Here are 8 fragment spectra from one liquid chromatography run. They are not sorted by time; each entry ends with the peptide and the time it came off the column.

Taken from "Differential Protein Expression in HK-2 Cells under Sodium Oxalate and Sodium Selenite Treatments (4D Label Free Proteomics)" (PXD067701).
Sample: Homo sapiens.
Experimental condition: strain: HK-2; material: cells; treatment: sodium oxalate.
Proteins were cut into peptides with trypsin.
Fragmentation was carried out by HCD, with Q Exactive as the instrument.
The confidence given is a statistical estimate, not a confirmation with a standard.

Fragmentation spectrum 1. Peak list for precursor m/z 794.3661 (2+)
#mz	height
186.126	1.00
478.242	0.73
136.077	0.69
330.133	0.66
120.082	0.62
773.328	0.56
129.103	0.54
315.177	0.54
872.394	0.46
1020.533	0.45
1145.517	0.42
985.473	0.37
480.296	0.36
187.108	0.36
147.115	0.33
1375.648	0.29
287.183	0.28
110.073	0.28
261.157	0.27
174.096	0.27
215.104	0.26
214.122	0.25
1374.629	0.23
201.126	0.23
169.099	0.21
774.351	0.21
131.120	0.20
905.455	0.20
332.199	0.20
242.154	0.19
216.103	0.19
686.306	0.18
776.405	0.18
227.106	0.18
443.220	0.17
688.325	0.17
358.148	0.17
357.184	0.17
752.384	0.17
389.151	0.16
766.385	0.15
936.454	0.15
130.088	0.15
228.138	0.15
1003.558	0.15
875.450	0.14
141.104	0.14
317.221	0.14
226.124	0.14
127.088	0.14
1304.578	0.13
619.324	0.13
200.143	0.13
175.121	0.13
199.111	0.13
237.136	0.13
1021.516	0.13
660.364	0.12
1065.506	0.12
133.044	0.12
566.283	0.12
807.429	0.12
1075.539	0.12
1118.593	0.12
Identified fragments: 147.115 y1, 773.328 y6, 872.394 y7, 985.473 y8, 1145.517 y9, 215.104 b2, 330.133 b3, 443.220 b4, 129.103 y1-H2O, 130.088 y1-NH3, 187.108 a2, 133.044 Imm-C(cam), 136.077 Imm-Y
Putative IDs:
* DVDLC(cam)LVSSC(cam)EYK: secure, 99%
Eluted at 57.9 min

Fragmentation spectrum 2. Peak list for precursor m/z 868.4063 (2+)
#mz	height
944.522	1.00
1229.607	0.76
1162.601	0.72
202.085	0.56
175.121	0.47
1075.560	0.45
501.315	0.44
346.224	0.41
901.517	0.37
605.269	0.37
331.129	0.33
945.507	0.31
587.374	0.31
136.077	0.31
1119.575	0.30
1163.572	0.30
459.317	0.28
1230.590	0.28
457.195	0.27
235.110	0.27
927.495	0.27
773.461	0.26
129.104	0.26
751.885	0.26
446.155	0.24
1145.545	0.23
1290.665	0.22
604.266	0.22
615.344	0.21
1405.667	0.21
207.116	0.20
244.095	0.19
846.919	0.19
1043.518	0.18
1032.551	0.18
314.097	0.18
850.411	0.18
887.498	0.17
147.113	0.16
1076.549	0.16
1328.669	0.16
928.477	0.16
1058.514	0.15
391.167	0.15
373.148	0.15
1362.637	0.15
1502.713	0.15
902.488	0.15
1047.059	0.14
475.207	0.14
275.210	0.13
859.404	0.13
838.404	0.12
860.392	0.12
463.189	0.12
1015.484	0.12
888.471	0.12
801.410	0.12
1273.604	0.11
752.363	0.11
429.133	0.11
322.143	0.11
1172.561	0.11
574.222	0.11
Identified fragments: 175.121 y1, 346.224 y2, 459.317 y3, 587.374 y4, 773.461 y5, 887.498 y6, 944.522 y7, 1075.560 y8, 1162.601 y9, 1290.665 y10, 1405.667 y11, 202.085 b2, 331.129 b3, 446.155 b4, 574.222 b5, 927.495 y7-NH3, 314.097 b3-NH3, 429.133 b4-NH3, 859.404 prec-H2O 2+
Putative IDs:
* SNEDQSMGNWQIK(carb)R: probable, 90%
Eluted at 28.9 min

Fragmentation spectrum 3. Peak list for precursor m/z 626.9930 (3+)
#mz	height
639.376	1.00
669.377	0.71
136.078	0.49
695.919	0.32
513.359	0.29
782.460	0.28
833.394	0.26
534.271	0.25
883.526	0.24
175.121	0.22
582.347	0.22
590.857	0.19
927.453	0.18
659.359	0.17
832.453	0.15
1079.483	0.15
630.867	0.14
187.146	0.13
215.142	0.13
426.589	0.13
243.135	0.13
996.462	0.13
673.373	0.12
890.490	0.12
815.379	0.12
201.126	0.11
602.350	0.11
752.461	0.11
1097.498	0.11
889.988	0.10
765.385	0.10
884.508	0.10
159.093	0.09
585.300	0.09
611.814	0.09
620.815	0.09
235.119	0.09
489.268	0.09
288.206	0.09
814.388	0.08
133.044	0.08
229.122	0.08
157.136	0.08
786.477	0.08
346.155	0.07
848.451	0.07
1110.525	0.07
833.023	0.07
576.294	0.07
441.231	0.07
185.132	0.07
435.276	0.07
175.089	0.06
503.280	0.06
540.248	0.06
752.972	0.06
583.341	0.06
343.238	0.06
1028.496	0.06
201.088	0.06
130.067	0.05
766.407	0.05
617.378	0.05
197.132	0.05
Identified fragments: 175.121 y1, 435.276 y3, 582.347 y4, 669.377 y5, 782.460 y6, 883.526 y7, 235.119 b2, 534.271 b5, 833.394 b8, 996.462 b9, 1097.498 b10, 346.155 b3-H2O, 815.379 b8-H2O, 1079.483 b10-H2O, 540.248 b10-H2O 2+, 136.078 Imm-Y
Putative IDs:
* HPEGLPSDYTISFLFR: secure, 99%
Eluted at 113.7 min

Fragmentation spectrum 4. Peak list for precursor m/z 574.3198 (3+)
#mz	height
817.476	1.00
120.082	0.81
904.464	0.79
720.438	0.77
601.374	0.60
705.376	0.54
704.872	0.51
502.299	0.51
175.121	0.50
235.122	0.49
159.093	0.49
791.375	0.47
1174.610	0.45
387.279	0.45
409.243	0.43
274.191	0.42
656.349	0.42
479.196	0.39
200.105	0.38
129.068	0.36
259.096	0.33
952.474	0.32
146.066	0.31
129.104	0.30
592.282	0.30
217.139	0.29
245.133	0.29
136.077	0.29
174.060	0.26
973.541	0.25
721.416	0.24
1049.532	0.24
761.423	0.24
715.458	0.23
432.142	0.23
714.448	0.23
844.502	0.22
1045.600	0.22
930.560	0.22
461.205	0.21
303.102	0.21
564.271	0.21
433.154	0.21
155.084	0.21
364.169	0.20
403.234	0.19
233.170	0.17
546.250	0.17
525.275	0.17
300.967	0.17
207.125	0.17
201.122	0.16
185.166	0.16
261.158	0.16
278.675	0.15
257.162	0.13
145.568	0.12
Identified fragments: 175.121 y1, 274.191 y2, 387.279 y3, 720.438 y5, 817.476 y6, 409.243 y6 2+, 930.560 y7, 1045.600 y8, 1174.610 y9, 656.349 y10 2+, 704.872 y11 2+, 761.423 y12 2+, 129.068 b2, 200.105 b3, 791.375 b8, 904.464 b9, 257.162 y2-NH3, 207.125 int PH-CO, 235.122 int PH, 479.196 int PHED, 592.282 int PHEDL, 120.082 Imm-F, 159.093 Imm-W, 705.376 y11 2+ iso1
Putative IDs:
* AGALPHEDLPFWLVR: secure, 99%
Eluted at 104.8 min

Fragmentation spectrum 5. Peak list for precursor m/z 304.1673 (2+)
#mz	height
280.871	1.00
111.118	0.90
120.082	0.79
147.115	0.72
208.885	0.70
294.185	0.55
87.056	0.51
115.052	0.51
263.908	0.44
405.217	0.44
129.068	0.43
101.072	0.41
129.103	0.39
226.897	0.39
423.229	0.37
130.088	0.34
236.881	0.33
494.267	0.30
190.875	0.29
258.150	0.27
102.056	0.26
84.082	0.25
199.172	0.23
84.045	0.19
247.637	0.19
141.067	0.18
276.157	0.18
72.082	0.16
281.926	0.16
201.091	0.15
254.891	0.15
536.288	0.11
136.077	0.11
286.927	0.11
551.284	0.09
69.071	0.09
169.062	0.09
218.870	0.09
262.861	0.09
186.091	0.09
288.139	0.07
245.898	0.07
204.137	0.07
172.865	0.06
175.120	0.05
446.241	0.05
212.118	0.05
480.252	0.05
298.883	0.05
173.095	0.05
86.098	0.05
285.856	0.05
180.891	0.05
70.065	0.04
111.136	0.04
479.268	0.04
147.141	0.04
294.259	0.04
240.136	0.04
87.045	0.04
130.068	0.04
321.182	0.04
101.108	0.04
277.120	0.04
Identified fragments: 147.115 y1, 204.137 y2, 479.268 y5, 240.136 y5 2+, 536.288 y6, 129.068 b2, 186.091 b3, 129.103 y1-H2O, 130.088 y1-NH3, 405.217 y4-NH3, 101.072 a2, 84.082 Imm-K-NH3, 101.108 Imm-K, 120.082 Imm-F
Putative IDs:
* AGGAFGK: probable, 95%
Eluted at 13.8 min

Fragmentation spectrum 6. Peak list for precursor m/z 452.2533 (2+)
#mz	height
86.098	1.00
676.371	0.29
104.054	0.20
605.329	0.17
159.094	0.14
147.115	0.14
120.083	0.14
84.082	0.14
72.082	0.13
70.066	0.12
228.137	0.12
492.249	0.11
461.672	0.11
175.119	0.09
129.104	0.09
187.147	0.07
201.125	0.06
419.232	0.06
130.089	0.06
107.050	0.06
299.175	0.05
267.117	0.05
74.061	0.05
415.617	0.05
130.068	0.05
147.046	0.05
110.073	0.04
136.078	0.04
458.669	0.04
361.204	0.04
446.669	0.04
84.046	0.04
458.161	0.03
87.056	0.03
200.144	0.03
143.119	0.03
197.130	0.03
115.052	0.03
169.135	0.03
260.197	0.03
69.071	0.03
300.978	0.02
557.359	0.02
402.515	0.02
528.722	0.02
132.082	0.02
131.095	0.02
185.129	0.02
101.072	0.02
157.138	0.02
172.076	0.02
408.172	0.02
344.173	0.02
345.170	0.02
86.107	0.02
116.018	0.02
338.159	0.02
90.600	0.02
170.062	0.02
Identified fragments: 175.119 y1, 361.204 y2, 492.249 y3, 605.329 y4, 676.371 y5, 115.052 b2, 228.137 b3, 299.175 b4, 344.173 y2-NH3, 87.056 a2, 200.144 a3, 185.129 int IA, 86.098 Imm-L/I, 104.054 Imm-M, 159.094 Imm-W
Putative IDs:
* GGIALMWR: probable, 95%
Eluted at 61.9 min

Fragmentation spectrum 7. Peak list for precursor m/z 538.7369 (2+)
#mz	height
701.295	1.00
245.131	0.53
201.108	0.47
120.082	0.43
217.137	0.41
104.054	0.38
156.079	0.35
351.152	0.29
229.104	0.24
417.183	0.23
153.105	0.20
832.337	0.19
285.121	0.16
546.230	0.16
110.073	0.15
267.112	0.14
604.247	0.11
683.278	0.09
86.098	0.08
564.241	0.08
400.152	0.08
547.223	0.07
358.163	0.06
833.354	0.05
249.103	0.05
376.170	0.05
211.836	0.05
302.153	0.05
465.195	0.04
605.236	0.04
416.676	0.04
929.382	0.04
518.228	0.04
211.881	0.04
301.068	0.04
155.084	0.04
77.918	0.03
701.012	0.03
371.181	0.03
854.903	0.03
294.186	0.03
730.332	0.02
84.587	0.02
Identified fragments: 156.079 y1, 285.121 y2, 400.152 y3, 547.223 y4, 604.247 y5, 701.295 y6, 351.152 y6 2+, 832.337 y7, 416.676 y7 2+, 929.382 y8, 465.195 y8 2+, 245.131 b2, 376.170 b3, 267.112 y2-H2O, 683.278 y6-H2O, 358.163 b3-H2O, 217.137 a2, 155.084 int PG, 201.108 int PM-CO, 229.104 int PM, 302.153 int PGF, 417.183 int PGFD, 546.230 int PGFDE, 104.054 Imm-M, 110.073 Imm-H, 120.082 Imm-F
Putative IDs:
* FPMPGFDEH: secure, 99%
Eluted at 60.4 min

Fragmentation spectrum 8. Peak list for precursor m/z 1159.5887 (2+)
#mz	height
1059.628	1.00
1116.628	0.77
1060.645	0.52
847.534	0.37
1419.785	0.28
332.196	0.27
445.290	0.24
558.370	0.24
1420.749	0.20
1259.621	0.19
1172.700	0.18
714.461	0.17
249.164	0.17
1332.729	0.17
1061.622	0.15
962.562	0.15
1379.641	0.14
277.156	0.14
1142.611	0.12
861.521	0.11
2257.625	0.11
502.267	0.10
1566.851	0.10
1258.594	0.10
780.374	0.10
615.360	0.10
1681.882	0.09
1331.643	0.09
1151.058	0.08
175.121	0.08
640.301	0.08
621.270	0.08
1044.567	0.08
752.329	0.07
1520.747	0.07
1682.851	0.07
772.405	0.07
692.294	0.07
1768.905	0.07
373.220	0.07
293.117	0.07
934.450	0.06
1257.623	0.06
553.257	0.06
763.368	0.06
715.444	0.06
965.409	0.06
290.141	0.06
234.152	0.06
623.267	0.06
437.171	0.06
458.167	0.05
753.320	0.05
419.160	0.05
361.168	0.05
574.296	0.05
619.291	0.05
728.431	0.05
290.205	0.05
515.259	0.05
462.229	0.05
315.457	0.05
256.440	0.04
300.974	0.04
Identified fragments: 332.196 y3, 558.370 y5, 714.461 y7, 861.521 y8, 962.562 y9, 1059.628 y10, 1172.700 y11, 1332.729 y12, 1419.785 y13, 1566.851 y14, 1681.882 y15, 1768.905 y16, 277.156 b2, 752.329 b7, 249.164 a2, 1151.058 prec-NH3 2+, 437.171 int YEGS, 502.267 int PTFGV
Putative IDs:
* IYEGSSDFSC(cam)LPTFGVIIGQK: secure, 99%
Eluted at 131.8 min